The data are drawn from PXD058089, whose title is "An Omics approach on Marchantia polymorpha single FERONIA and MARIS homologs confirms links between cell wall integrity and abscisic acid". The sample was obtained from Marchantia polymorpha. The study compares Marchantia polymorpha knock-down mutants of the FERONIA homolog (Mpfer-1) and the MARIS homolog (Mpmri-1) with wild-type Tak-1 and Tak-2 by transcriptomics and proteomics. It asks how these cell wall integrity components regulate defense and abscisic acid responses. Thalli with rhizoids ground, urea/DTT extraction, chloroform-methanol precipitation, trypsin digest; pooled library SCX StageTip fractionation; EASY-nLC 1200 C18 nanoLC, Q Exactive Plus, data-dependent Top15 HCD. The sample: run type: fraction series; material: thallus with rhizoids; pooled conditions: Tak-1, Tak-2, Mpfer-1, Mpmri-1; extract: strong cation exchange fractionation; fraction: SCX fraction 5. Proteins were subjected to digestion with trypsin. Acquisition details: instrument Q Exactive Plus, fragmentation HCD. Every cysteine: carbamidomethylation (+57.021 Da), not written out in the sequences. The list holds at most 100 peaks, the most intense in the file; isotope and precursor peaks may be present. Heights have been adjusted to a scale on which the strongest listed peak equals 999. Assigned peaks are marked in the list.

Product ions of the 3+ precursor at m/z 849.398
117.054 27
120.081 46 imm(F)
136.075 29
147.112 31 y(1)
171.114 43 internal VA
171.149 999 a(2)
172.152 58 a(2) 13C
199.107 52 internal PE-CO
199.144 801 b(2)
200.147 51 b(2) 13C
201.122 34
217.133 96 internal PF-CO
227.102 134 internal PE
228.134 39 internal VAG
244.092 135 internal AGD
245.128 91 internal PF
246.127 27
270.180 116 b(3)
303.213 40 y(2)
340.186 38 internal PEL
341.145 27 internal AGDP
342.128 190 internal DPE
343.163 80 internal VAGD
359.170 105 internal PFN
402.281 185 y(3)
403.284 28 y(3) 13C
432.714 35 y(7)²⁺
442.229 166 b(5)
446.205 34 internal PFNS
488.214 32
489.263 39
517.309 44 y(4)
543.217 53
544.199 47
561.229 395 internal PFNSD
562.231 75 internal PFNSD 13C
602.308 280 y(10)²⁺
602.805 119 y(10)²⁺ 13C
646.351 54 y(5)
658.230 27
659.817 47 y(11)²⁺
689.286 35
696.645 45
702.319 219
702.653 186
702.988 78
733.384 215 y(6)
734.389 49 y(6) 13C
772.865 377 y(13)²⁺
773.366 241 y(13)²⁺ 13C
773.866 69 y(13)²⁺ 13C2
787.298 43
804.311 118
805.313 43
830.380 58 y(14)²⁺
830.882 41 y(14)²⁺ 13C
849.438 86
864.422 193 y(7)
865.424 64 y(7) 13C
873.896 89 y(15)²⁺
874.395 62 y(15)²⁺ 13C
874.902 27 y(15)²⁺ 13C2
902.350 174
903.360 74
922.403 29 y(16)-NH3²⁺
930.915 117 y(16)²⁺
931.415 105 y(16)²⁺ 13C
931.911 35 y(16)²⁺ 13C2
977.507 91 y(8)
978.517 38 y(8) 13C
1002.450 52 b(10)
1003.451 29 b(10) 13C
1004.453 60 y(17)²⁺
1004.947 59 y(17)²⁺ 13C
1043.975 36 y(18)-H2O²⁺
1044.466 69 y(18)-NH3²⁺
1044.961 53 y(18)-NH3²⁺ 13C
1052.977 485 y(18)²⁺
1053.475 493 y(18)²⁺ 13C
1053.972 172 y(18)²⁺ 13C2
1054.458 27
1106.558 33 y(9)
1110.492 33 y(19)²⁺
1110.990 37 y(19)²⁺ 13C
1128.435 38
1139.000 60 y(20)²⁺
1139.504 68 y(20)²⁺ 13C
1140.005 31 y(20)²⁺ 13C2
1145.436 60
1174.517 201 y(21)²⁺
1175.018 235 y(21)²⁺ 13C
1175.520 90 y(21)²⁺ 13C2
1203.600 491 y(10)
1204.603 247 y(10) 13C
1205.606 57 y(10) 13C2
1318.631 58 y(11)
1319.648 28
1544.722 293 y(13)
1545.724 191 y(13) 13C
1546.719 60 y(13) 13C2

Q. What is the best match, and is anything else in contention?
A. VVAGDPFNSDPEDPELMSEDVRK, high